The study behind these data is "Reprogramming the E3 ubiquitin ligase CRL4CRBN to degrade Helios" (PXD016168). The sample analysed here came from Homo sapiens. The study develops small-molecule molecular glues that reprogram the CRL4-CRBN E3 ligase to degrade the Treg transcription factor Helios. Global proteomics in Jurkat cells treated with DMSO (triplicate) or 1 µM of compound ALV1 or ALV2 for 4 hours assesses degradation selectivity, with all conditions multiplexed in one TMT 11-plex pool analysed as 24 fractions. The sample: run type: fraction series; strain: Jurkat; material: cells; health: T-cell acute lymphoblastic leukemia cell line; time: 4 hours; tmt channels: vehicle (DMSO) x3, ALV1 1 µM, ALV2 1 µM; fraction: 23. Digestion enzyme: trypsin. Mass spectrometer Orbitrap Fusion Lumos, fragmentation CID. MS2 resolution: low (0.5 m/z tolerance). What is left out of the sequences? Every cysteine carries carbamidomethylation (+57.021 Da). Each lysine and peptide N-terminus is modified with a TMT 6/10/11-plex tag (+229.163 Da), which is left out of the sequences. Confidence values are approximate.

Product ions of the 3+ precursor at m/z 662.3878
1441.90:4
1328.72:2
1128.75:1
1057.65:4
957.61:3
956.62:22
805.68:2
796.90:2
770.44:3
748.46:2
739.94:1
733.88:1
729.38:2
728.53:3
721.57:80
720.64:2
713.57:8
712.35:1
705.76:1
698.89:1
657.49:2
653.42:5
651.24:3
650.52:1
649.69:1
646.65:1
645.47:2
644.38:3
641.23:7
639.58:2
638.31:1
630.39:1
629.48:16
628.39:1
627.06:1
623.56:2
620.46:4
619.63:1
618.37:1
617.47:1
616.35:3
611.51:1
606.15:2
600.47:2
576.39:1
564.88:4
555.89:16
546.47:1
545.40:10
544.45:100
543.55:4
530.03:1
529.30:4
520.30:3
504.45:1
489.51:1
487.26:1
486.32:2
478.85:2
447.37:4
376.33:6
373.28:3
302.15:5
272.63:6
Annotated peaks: y1 376.33, y2 447.37, y3 544.45, y4 657.49, y5 728.53, b3 600.47, b4 713.57, b5 770.44, b6 956.62, b6^2 478.85, b7 1057.65, b7^2 529.30, b8^2 564.88, b9^2 629.48, b10 1328.72, b11 1441.90, b11^2 721.57, b7-18^2 520.30, b8-18^2 555.89, b9-18^2 620.46, y3 isotope 545.40, y5 isotope 729.38, b6 isotope 957.61
Putative peptide: EQLLGWTAEALPAK
Probability: 0.99
Monoisotopic mass: 1984.1399 Da
Error: +0.8 ppm
Protein match: Zinc finger protein 589 (ZNF589, Q86UQ0)
Taxon: Homo sapiens
Neutral mass: 1984.142 Da
Residues whose order the peaks leave open: E1-L3